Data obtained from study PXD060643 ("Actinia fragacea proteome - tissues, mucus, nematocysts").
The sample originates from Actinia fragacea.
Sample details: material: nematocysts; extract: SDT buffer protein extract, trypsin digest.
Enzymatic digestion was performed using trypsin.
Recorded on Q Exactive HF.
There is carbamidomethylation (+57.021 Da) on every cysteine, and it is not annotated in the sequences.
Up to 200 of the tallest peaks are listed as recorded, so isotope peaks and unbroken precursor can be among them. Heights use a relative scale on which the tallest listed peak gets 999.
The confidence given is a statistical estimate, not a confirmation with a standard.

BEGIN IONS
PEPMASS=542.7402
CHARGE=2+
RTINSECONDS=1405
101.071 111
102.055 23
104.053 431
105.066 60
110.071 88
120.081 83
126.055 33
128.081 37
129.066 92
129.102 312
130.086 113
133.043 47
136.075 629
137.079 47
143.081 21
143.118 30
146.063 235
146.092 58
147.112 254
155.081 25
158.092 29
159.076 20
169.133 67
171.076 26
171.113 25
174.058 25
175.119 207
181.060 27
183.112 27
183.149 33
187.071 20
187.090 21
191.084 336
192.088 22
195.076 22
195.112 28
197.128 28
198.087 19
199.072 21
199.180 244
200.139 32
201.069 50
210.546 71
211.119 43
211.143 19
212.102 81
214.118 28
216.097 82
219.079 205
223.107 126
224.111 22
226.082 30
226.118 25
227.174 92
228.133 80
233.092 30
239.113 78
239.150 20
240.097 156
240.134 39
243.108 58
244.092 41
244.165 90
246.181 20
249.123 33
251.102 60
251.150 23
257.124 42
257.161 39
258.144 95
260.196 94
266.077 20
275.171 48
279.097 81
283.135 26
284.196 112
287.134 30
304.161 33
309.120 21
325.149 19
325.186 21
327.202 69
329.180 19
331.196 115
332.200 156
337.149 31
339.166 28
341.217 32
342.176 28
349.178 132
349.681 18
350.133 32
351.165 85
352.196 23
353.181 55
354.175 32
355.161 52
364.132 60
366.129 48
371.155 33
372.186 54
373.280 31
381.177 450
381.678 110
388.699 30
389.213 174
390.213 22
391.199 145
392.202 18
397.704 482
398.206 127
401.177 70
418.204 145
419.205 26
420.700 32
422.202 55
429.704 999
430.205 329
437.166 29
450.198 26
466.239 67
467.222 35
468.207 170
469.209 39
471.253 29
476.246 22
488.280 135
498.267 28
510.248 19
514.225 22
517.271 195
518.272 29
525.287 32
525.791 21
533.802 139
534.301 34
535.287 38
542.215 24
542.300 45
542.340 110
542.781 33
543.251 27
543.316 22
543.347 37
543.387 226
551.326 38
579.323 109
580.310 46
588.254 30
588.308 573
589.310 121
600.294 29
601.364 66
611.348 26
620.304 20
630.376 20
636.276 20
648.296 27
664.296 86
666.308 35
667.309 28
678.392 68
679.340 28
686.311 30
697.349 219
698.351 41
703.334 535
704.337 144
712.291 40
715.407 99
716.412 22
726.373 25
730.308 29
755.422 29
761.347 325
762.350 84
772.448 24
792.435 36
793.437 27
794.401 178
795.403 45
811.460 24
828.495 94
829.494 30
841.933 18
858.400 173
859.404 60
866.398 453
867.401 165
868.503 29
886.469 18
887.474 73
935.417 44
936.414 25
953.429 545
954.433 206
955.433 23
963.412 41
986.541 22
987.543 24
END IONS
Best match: MSYDAVNER
Conf.: high, 99%
Modifications: none | Error: +0.3 ppm | Cleavages seen: 8 of 8 | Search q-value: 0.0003 | From protein: Mammalian ependymin-related protein 1-like (LOC116299597, A0A6P8IDB8)
Assigned peaks: {"175.119": "y1", "304.161": "y2", "418.204": "y3", "517.271": "y4", "588.308": "y5", "703.334": "y6", "866.398": "y7", "953.429": "y8", "219.079": "b2", "158.092": "y1-NH3", "287.134": "y2-NH3", "401.177": "y3-NH3", "686.311": "y6-NH3", "935.417": "y8-H2O", "201.069": "b2-H2O", "364.132": "b3-H2O", "191.084": "a2", "350.133": "YDA internal", "366.129": "SYD internal", "437.166": "SYDA internal", "102.055": "immonium E", "104.053": "immonium M", "136.075": "immonium Y", "137.079": "immonium Y isotope", "192.088": "a2 isotope", "419.205": "y3 isotope", "518.272": "y4 isotope", "589.310": "y5 isotope", "704.337": "y6 isotope", "867.401": "y7 isotope", "936.414": "y8-H2O isotope", "954.433": "y8 isotope", "955.433": "y8 2nd isotope"}